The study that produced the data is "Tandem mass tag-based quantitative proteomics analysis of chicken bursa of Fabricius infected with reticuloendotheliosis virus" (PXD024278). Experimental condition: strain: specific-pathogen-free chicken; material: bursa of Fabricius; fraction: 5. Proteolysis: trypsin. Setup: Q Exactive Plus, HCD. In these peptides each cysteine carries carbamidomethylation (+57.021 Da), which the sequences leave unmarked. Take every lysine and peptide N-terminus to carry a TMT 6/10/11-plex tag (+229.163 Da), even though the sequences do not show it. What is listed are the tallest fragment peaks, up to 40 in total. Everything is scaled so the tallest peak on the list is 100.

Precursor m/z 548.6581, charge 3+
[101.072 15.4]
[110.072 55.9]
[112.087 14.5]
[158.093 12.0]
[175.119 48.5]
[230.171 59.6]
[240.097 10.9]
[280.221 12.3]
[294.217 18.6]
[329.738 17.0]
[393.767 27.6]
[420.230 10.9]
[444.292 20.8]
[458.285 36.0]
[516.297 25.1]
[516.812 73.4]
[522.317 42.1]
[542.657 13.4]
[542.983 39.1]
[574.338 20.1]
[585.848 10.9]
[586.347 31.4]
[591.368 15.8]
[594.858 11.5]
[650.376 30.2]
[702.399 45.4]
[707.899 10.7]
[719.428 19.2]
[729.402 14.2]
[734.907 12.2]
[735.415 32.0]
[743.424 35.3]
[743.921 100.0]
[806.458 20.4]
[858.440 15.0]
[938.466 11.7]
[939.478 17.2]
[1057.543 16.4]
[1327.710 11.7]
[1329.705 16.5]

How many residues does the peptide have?
10 residues.

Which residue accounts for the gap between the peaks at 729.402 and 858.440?
The two peaks differ by 129.038; this matches glutamate (E), residue mass 129.043.

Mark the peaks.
{"y1+ +R": 175.119, "y6+": 729.402, "y7+ +E": 858.440, "y9+ +AQ": 1057.543, "b1++ +K": 294.217, "b2++ +A": 329.738, "b3++ +Q": 393.767, "b4++ +E": 458.285, "b5++ +Q": 522.317, "b6++ +Q": 586.347, "b7++ +Q": 650.376, "y1-NH3+": 158.093, "precursor-H2O+++": 542.657, "precursor-NH3+++": 542.983, "Q immonium": 101.072, "R-NH3 immonium": 112.087, "intact tag": 230.171}

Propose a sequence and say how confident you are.
KAQEQQQIGR
Assignment confidence: near certain, 99%
Alternative assignments: none close
Likely co-fragmented peptide: SSGLQHSGAGSAK, charge 3, m/z 548.97; its peaks: b4+ 574.338, y4+ 591.368, b5+ 702.399, y6+ 719.428, y7+ 806.458